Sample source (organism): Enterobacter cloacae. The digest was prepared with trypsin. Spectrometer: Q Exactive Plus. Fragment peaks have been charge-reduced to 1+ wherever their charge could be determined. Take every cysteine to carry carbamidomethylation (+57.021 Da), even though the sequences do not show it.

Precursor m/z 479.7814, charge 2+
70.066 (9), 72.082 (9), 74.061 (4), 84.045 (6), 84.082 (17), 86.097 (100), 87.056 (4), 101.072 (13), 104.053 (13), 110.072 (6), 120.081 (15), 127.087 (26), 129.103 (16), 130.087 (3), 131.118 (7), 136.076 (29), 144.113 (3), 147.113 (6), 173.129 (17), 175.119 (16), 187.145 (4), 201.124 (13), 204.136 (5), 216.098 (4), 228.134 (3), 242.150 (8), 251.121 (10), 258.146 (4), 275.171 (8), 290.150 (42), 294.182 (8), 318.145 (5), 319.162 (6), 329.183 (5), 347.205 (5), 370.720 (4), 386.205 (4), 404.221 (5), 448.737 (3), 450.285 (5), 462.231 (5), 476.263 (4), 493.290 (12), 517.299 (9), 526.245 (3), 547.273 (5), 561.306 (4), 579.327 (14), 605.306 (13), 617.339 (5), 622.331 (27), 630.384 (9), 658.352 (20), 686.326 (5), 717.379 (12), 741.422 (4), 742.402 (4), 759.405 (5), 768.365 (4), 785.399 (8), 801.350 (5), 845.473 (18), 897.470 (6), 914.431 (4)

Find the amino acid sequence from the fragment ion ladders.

With m/z 479.7814 and charge 2+, the precursor has a neutral mass of 957.548 Da.

y series, read from the C-terminus, starting from water plus a proton (19.018):
y1 147.113: +128.095 = K
y2 275.171: +128.058 = Q
y4 517.299: +242.128 = perhaps E + L/I, or K + N (order unknown)
y5 630.384: +113.085 = L/I
y7 845.473: +215.089 = perhaps N + T, or Q + S (order unknown)
Delta mass, final y ion to intact peptide (MH+): 113.08 = L/I

b series, reading in from the N-terminus, initial value a proton (1.007):
b2 201.124: +200.117 = perhaps L/I + S, or T + V (order unknown)
b3 329.183: +128.059 = Q

b 201.124 plus y 845.473 differs from the neutral mass plus two protons by 87.03 = S

Partial sequence: LSQL[242.128]QK. L stands for leucine or isoleucine, which have the same mass.

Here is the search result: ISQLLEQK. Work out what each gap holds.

- LE: calculated 242.127, observed 242.128
The peptide's calculated mass is 957.549 Da.

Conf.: 0.99
Fragment ions: 84.05 -> imm E-H2O, 84.08 -> imm K-NH3, 86.10 -> imm L/I, 101.07 -> imm Q, 129.10 -> y1-H2O, 130.09 -> y1-NH3, 147.11 -> y1, 173.13 -> a2, 201.12 -> b2, 258.15 -> y2-NH3, 275.17 -> y2, 329.18 -> b3, 370.72 -> y6-H2O++, 386.21 -> y3-H2O, 517.30 -> y4, 630.38 -> y5, 741.42 -> y6-NH3, 845.47 -> y7